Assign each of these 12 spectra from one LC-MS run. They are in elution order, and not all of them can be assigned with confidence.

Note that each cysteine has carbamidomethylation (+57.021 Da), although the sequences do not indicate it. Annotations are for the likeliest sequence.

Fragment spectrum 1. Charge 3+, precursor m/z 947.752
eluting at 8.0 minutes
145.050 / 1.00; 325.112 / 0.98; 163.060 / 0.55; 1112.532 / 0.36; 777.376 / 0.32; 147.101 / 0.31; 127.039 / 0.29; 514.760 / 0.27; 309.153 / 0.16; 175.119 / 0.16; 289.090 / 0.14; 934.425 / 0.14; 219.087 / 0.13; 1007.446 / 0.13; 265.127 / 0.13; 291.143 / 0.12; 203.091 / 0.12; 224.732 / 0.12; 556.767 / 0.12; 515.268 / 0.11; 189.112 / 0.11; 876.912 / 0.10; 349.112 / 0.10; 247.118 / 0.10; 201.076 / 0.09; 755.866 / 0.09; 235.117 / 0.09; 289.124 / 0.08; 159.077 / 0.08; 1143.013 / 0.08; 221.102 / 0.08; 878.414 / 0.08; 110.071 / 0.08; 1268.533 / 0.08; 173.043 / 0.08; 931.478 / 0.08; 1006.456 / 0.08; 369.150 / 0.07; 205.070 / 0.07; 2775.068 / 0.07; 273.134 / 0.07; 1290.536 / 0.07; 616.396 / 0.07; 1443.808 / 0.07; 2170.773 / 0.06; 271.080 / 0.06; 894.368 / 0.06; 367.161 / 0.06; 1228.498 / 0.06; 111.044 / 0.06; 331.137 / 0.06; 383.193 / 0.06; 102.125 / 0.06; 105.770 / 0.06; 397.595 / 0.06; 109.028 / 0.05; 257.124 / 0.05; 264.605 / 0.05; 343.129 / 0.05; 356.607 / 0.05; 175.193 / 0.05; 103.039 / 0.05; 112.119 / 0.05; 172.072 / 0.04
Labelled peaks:
m/z 110.07: H immonium
m/z 159.08: b2
m/z 175.12: y1
m/z 369.15: b6-H2O
m/z 556.77: y10²⁺
m/z 755.87: y14²⁺
m/z 777.38: y7
m/z 876.91: y17²⁺
m/z 878.41: y8
m/z 934.43: y18²⁺
m/z 1112.53: y10
Plausible peptides:
- TGGGGGGGGSSGNAN(+0.98)GGQAQAQPHTPTSTSER: good

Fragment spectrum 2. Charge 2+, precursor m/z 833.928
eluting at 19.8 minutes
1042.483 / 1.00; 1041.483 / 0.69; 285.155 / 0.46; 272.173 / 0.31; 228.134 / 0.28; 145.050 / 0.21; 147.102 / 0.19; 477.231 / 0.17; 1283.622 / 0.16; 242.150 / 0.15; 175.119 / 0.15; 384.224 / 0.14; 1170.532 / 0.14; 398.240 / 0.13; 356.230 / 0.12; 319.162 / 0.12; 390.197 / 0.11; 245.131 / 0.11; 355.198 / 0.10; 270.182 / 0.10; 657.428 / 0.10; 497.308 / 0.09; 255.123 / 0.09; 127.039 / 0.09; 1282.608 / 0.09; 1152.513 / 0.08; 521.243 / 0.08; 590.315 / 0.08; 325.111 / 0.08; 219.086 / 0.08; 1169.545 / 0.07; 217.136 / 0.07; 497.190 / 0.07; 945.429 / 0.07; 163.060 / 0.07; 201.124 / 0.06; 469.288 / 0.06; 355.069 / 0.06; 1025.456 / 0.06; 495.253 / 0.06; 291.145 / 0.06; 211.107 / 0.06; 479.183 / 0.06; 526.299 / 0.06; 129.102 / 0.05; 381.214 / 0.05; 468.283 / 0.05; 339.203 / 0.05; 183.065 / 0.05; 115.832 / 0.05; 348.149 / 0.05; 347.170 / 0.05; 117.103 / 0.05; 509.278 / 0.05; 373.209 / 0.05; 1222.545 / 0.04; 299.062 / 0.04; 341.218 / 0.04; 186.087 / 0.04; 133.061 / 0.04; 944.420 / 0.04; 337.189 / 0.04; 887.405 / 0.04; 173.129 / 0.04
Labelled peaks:
m/z 175.12: y1
m/z 186.09: GGA internal
m/z 211.11: b2-NH3
m/z 228.13: b2
m/z 270.18: GVL internal
m/z 285.16: b3
m/z 339.20: LQP internal
m/z 341.22: VLQ internal
m/z 356.23: a4
m/z 384.22: b4
m/z 398.24: QGVL internal
m/z 497.31: b5
m/z 521.24: y15²⁺
m/z 887.41: y13
m/z 944.42: y14
m/z 945.43: y14+i
m/z 1041.48: y15
m/z 1042.48: y15+i
m/z 1152.51: y16-NH3
m/z 1169.55: y16
Plausible peptides:
- VQGVLQPGGGGGGGGAGGGAR picked at isotope +1: good

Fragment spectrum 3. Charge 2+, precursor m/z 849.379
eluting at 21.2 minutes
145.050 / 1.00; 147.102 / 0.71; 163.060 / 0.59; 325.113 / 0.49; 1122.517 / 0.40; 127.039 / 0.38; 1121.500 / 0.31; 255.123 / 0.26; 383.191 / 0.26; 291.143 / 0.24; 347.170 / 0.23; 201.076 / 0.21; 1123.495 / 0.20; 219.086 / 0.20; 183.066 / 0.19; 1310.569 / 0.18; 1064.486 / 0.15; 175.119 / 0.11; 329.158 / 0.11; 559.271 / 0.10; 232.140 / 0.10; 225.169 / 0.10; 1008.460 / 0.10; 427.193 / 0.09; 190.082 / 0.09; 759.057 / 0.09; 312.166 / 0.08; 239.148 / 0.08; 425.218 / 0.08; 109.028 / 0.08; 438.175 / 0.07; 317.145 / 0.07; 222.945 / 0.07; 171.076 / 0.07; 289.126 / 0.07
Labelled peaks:
m/z 171.08: b2-H2O
m/z 175.12: y1
m/z 232.14: y2
m/z 317.15: b4
m/z 427.19: b6-H2O
m/z 1064.49: y14
m/z 1121.50: y15
Plausible peptides:
- TSAGAGMGGGGGGGGGGTAFGR picked at isotope +1: tentative

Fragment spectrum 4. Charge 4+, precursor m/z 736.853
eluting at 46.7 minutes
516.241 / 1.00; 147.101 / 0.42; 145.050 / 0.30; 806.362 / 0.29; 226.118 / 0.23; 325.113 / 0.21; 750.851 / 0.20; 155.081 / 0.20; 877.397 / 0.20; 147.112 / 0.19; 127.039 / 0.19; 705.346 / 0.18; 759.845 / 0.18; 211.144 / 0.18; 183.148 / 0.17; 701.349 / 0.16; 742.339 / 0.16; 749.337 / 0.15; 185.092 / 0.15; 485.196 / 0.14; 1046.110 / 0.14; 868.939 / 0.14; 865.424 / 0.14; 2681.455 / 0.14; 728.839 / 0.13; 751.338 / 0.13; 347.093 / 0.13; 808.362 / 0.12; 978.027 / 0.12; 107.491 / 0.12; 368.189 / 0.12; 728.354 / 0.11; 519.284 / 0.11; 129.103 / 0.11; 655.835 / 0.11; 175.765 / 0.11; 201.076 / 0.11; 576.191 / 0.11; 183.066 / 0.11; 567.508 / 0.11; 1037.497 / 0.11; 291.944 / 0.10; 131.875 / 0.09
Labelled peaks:
m/z 129.10: y1-H2O
m/z 147.11: y1
m/z 226.12: PGA internal
m/z 485.20: b6-H2O
m/z 516.24: y13²⁺
m/z 749.34: y9
m/z 750.85: b17-H2O²⁺
m/z 759.85: b17²⁺
m/z 806.36: y10
m/z 808.36: b18²⁺
m/z 877.40: y11
Plausible peptides:
- EGTGSAPSSAHGLHSAAPLPSPGAGGGGGDGTTK picked at isotope +1: tentative

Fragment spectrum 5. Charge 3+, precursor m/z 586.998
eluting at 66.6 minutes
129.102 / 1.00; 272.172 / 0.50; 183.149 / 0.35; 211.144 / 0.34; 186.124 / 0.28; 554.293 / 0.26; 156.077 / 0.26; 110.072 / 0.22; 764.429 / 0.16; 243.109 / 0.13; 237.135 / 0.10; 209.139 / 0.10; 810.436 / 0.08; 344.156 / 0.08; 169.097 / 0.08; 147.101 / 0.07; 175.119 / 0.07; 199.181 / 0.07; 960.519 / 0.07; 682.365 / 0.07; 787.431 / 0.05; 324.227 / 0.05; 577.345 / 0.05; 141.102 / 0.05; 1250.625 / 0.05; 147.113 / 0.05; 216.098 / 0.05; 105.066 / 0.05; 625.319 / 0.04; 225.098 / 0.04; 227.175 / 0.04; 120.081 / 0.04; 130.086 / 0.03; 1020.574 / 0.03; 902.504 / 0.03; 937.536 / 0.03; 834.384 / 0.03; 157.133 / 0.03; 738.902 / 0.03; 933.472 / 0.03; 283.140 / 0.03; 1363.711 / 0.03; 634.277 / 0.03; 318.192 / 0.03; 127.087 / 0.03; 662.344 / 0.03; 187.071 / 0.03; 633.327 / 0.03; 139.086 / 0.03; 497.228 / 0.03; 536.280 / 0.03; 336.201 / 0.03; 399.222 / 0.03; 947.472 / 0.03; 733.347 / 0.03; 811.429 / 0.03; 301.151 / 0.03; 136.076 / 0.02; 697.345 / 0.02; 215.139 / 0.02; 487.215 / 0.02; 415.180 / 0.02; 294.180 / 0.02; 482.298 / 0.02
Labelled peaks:
m/z 110.07: H immonium
m/z 156.08: y1
m/z 169.10: b2-NH3
m/z 186.12: b2
m/z 225.10: y2-H2O
m/z 243.11: y2
m/z 301.15: DGK internal
m/z 324.23: PLL internal
m/z 344.16: y3
m/z 399.22: PLTS internal
m/z 415.18: LGED internal
m/z 536.28: y5-H2O
m/z 554.29: y5
m/z 625.32: PLLGED internal
m/z 682.37: y13²⁺
m/z 738.90: y14²⁺
m/z 764.43: y7
m/z 787.43: y15²⁺
m/z 810.44: b8
m/z 1363.71: y13
Plausible peptides:
- GKPLLGEDGKPLPLTSH: firm

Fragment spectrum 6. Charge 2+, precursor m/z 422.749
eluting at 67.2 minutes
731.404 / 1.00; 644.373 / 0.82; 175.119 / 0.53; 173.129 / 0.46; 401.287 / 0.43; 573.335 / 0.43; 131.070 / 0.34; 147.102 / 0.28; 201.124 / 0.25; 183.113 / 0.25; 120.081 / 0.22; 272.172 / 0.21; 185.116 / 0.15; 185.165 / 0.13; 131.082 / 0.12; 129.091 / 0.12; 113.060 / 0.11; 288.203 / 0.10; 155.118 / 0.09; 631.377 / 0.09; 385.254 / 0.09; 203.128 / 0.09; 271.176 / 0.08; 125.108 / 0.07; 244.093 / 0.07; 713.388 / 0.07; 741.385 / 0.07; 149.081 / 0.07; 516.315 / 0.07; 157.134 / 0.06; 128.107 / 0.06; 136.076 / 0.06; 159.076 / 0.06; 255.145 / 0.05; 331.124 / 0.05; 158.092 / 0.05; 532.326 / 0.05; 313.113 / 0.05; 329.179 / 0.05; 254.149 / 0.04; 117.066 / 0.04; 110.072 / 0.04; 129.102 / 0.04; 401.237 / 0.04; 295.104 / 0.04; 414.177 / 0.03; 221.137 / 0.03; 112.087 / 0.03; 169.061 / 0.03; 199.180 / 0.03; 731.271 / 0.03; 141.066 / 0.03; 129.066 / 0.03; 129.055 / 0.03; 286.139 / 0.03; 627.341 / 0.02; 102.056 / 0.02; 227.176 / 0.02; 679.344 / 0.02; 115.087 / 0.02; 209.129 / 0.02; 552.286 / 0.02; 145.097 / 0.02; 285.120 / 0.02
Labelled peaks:
m/z 112.09: R-NH3 immonium
m/z 129.07: AG internal
m/z 131.08: SA-CO internal
m/z 141.07: SA-H2O internal
m/z 158.09: y1-NH3
m/z 159.08: SA internal
m/z 173.13: a2
m/z 175.12: y1
m/z 183.11: b2-H2O
m/z 199.18: LL-CO internal
m/z 201.12: b2
m/z 227.18: LL internal
m/z 244.09: AGD internal
m/z 254.15: b3-H2O
m/z 271.18: y2-NH3
m/z 286.14: GDL internal
m/z 288.20: y2
m/z 329.18: b4
m/z 331.12: SAGD internal
m/z 401.29: y3
m/z 516.32: y4
m/z 573.34: y5
m/z 627.34: y6-NH3
m/z 644.37: y6
m/z 713.39: y7-H2O
m/z 731.40: y7
Plausible peptides:
- LSAGDLLR: firm

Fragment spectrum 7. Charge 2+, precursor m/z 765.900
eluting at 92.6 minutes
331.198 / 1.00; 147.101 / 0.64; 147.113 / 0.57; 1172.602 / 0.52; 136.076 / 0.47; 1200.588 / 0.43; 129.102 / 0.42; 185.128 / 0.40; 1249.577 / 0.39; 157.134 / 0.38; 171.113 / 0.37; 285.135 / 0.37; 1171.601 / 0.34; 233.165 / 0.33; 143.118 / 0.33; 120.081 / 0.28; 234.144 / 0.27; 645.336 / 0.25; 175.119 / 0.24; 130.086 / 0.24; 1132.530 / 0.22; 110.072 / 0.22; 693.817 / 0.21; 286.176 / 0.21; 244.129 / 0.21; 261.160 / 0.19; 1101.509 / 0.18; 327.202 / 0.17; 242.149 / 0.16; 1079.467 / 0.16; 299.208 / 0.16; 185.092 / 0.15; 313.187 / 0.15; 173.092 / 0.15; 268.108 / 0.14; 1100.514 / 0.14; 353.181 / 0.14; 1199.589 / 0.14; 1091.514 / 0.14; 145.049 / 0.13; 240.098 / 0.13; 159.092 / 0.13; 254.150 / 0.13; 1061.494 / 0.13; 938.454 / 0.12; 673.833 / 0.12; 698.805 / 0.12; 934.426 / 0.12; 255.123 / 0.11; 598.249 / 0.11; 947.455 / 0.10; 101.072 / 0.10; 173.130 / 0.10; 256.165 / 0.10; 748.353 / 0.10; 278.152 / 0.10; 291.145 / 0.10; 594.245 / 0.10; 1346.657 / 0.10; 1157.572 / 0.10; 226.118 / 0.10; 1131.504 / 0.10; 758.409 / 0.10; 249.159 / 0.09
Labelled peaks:
m/z 129.10: y1-H2O
m/z 130.09: y1-NH3
m/z 147.11: y1
m/z 157.13: a2
m/z 185.13: b2
m/z 244.13: y2-NH3
m/z 256.17: b3
m/z 299.21: a4
m/z 327.20: b4
m/z 673.83: y13²⁺
m/z 1091.51: y10
m/z 1346.66: y13
Plausible peptides:
- IAAALPGMESVTQ(+0.98)NK: tentative
- IAAALPGMESVTQN(+0.98)K: speculative

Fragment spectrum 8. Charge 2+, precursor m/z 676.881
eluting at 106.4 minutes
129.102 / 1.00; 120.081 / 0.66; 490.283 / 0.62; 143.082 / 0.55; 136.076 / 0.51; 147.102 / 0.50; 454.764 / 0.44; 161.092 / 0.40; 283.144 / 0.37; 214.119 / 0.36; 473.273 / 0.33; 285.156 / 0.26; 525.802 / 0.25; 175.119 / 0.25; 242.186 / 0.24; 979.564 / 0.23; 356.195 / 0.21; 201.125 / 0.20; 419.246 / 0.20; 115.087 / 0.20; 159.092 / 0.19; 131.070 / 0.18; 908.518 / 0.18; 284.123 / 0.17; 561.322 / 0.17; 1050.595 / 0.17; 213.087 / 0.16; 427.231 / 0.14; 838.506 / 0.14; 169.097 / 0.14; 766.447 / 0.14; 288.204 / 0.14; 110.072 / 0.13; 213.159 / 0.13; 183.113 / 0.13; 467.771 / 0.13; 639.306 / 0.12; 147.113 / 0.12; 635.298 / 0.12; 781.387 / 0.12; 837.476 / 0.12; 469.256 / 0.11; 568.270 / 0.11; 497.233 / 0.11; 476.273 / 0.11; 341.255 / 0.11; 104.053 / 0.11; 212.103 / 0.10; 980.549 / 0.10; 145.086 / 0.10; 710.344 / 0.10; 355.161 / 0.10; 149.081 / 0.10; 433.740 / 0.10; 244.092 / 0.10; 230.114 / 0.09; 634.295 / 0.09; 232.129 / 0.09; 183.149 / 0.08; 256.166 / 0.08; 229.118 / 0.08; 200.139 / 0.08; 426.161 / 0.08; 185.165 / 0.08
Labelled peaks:
m/z 143.08: y2-H2O
m/z 161.09: y2
m/z 214.12: y3-H2O
m/z 232.13: y3
m/z 242.19: b2
m/z 284.12: PDA internal
m/z 285.16: y4-H2O
m/z 341.26: b3
m/z 355.16: PDAA internal
m/z 419.25: b9²⁺
m/z 454.76: b10²⁺
m/z 490.28: b11²⁺
m/z 497.23: PDAAAA internal
m/z 525.80: b12²⁺
m/z 561.32: b13²⁺
m/z 766.45: b8
m/z 837.48: b9
m/z 908.52: b10
m/z 979.56: b11
m/z 1050.60: b12
Plausible peptides:
- LKVPDAAAAAAAAAAA: firm

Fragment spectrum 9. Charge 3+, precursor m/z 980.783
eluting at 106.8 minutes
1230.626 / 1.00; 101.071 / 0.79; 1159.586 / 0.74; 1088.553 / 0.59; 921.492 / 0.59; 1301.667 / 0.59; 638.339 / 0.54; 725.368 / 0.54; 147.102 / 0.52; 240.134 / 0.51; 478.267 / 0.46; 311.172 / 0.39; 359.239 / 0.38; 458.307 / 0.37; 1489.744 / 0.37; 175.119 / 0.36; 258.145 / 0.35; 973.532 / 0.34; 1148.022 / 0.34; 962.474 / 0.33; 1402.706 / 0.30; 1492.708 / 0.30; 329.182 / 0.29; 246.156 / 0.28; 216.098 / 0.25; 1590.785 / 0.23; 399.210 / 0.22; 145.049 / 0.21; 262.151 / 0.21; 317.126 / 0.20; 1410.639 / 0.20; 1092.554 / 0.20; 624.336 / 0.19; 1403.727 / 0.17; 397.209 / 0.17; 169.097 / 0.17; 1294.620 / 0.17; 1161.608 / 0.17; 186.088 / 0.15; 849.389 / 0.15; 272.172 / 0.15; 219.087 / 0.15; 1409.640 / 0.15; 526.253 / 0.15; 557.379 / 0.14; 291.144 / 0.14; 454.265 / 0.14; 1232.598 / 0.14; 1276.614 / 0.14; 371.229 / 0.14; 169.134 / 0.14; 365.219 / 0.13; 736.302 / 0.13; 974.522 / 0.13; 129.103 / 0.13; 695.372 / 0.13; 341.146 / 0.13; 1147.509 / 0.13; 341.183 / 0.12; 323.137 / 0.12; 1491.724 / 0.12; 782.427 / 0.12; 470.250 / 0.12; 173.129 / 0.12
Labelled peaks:
m/z 101.07: Q immonium
m/z 173.13: a2
m/z 175.12: y1
m/z 240.13: PAA internal
m/z 262.15: y2
m/z 311.17: b3-H2O
m/z 317.13: QMG internal
m/z 329.18: b3
m/z 397.21: PALD internal
m/z 399.21: y3
m/z 470.25: y4
m/z 526.25: PALDE internal
m/z 638.34: y6
m/z 725.37: y7
m/z 921.49: y9
m/z 1092.55: y11
m/z 1276.61: y13-H2O
m/z 1294.62: y13
m/z 1409.64: y14
m/z 1410.64: y14+i
Plausible peptides:
- LSQMGQPALDEMEVDSDGNPVSPAAHSR picked at isotope +2: fair
- LSQMGQ(+0.98)PALDEMEVDSDGNPVSPAAHSR picked at isotope +1: speculative

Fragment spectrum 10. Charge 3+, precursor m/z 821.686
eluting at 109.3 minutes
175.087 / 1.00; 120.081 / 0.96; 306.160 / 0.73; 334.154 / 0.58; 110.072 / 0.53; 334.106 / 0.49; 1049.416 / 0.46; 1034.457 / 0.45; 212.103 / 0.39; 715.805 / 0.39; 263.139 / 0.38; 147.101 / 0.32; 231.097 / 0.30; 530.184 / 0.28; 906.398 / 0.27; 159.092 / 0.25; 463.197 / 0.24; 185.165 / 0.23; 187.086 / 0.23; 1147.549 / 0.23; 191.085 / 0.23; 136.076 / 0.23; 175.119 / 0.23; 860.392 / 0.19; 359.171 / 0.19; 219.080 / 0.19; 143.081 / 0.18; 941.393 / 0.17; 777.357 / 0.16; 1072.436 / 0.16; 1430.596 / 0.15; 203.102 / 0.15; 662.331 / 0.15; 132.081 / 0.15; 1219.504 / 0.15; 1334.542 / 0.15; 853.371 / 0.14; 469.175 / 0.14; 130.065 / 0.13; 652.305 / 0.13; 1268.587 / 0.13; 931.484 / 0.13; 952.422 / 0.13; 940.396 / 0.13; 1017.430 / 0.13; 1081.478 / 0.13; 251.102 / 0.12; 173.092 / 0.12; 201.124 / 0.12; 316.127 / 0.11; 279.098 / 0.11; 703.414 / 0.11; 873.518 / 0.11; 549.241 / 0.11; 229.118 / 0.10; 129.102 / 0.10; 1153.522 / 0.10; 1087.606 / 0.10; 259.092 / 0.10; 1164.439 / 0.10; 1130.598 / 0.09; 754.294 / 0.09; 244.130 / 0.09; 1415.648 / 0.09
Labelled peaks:
m/z 110.07: H immonium
m/z 120.08: F immonium
m/z 136.08: Y immonium
m/z 159.09: W immonium
m/z 306.16: a2
m/z 334.15: b2
m/z 463.20: b3
m/z 530.18: y5
m/z 1049.42: y10
m/z 1164.44: y11
m/z 1334.54: y13
Plausible peptides:
- FWEVVSDEHGIDPTGTYHGDSD: good

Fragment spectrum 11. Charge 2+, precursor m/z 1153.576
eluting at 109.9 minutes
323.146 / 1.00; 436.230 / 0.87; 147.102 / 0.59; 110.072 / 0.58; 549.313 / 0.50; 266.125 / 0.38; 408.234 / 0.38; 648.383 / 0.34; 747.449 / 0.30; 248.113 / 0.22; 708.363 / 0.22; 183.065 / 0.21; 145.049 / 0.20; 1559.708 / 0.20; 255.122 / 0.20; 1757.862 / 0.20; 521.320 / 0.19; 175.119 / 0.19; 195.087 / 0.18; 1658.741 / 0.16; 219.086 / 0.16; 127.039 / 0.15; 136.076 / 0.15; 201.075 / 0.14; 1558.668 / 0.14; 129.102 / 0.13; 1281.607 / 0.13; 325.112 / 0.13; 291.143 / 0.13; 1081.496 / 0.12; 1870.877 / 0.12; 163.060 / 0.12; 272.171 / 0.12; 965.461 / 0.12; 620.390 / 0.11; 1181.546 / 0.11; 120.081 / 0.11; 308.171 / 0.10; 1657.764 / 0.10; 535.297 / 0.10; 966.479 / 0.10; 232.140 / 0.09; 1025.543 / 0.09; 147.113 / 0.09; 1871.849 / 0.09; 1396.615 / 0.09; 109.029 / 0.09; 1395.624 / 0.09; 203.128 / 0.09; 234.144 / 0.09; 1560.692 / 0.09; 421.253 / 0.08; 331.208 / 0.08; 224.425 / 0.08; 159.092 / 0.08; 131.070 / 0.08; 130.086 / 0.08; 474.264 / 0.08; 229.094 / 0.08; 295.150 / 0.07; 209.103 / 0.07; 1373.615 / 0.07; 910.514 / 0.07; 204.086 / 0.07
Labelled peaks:
m/z 110.07: H immonium
m/z 120.08: F immonium
m/z 129.10: y1-H2O
m/z 130.09: y1-NH3
m/z 136.08: Y immonium
m/z 147.11: y1
m/z 195.09: HG internal
m/z 209.10: AH internal
m/z 229.09: NN internal
m/z 248.11: b3-H2O
m/z 266.13: b3
m/z 295.15: a4
m/z 308.17: HGI internal
m/z 323.15: b4
m/z 408.23: a5
m/z 421.25: HGII internal
m/z 436.23: b5
m/z 474.26: y4
m/z 521.32: a6
m/z 549.31: b6
m/z 620.39: a7
m/z 648.38: b7
m/z 708.36: y6
m/z 747.45: b8
m/z 910.51: b9
m/z 965.46: b18-NH3²⁺
m/z 1025.54: b10
m/z 1081.50: y9
m/z 1281.61: y11
m/z 1396.62: y12
m/z 1559.71: y13
m/z 1658.74: y14
m/z 1870.88: y16
Plausible peptides:
- GAHGIIVVYDVTDQ(+0.98)ESFNNVK: tentative
- GAHGIIVVYDVTDQESFNNVK picked at isotope +1: speculative

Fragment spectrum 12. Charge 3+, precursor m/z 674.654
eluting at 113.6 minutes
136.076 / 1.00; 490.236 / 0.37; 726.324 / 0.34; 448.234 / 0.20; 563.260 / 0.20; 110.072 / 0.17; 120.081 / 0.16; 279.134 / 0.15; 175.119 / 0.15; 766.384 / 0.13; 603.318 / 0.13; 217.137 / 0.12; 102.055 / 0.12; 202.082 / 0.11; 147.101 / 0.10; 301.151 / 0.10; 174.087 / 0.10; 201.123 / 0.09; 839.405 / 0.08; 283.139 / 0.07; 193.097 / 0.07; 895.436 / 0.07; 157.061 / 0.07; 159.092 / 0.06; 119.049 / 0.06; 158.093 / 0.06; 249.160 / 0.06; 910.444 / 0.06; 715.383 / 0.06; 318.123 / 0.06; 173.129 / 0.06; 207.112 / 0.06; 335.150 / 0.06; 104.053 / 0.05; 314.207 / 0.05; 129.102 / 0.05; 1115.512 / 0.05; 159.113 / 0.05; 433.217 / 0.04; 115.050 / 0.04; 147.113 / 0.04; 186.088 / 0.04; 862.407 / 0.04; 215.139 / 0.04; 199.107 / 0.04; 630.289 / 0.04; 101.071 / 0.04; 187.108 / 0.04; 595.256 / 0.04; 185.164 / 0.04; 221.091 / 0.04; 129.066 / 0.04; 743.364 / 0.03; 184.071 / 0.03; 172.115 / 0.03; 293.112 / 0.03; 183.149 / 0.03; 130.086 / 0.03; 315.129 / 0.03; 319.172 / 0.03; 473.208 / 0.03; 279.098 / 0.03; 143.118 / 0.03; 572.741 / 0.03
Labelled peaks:
m/z 102.06: E immonium
m/z 104.05: M immonium
m/z 136.08: Y immonium
m/z 158.09: y1-NH3
m/z 175.12: y1
m/z 217.14: a2
m/z 315.13: NAE internal
m/z 319.17: y3
m/z 433.22: y4
m/z 473.21: y5-NH3
m/z 490.24: y5
m/z 603.32: y6
m/z 630.29: b6
m/z 766.38: y7
m/z 895.44: y8
m/z 1115.51: y10
Plausible peptides:
- MINAEALYGYEYLGNSGR picked at isotope +1: firm

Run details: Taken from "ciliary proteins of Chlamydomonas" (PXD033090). The origin of the sample is Chlamydomonas reinhardtii. Experimental condition: strain: 21gr (CC-1690, mt+); genotype: wild type; material: cilia. enzyme=trypsin. Fragmentation: HCD; instrument: Q Exactive HF.